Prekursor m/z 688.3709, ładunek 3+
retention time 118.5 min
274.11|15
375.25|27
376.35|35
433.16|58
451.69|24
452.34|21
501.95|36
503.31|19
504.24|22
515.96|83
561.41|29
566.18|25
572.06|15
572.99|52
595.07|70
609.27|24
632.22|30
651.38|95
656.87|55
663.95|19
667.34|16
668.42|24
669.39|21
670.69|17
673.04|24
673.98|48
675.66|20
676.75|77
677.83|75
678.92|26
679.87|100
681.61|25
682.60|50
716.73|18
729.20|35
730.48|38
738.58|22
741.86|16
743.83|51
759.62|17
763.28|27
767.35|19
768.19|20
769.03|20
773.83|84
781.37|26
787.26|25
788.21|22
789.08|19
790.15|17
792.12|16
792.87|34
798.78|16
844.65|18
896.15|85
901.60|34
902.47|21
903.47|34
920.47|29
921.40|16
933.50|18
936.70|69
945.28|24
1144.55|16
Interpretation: [TMT6plex]-AIVQFLEINQSEEASR, probability 90%
Error: +0.5 ppm | Share of listed intensity explained: 7% | Backbone bonds with an ion: 2 of 15 | Measured neutral mass: 2062.091 Da | Residues the ladder does not order: A1-I8, N9-S15
Annotated peaks: parent-H2O+++ 682.60; b(6) or b(14)++ 901.60; y(8) 920.47; y(8) 13C 921.40; b(15)++ 945.28

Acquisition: The study's record names Homo sapiens and Mus musculus. The sample: material: hippocampus; tmt channels: Ubqln2 knockout and wild type littermates mixed; method: TMT10-plex SPS-MS3, Orbitrap Fusion; fraction: 2. Digestion protease: trypsin. Fragmented using CID. The fragment scans are low resolution (about ±0.5 m/z).